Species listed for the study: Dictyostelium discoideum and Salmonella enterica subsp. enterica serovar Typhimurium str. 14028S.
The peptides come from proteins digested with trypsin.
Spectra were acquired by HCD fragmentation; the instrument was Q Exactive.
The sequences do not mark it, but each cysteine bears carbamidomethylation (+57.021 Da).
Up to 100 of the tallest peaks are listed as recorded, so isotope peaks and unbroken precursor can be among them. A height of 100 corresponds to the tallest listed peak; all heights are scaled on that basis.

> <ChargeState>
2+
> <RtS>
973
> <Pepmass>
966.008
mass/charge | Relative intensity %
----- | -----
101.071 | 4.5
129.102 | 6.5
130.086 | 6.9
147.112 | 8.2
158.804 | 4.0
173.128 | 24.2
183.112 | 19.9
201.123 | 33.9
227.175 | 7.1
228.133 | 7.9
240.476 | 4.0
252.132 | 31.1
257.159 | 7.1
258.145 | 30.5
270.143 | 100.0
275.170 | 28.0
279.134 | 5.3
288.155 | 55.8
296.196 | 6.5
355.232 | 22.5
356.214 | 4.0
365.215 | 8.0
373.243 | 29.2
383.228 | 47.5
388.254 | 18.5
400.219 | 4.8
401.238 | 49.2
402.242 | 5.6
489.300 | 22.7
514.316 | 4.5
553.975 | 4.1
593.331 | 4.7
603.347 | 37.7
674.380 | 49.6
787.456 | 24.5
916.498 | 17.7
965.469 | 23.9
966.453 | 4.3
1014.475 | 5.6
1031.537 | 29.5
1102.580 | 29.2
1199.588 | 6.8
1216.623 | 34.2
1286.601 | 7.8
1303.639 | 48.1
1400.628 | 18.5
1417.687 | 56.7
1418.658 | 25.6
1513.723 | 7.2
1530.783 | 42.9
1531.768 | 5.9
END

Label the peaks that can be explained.
y1 +K = 147.11; y2 +Q = 275.17; y3 +I = 388.25; y4 +T = 489.30; y5 +N = 603.35; y6 +A = 674.38; y7 +L = 787.46; y8 +E = 916.50; y9 +D = 1031.54; y10 +A = 1102.58; y11 +N = 1216.62; y12 +S = 1303.64; y13 +N = 1417.69; y14 +L = 1530.78; b2 +IS = 201.12; b3 +S = 288.16; b4 +I = 401.24; b5 +L = 514.32; y1-H2O = 129.10; y1-NH3 = 130.09; y2-H2O = 257.16; y2-NH3 = 258.15; y11-NH3 = 1199.59; y12-NH3 = 1286.60; y14-NH3 = 1513.72; b2-H2O = 183.11; b3-H2O = 270.14; b4-H2O = 383.23; a2 = 173.13; a4 = 373.24; internal IL = 227.18; internal LN = 228.13; internal LANT = 400.22; imm(Q) = 101.07; b4 M+1 = 402.24

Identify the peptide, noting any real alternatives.
1. ISSILNSNADELANTIQK (high)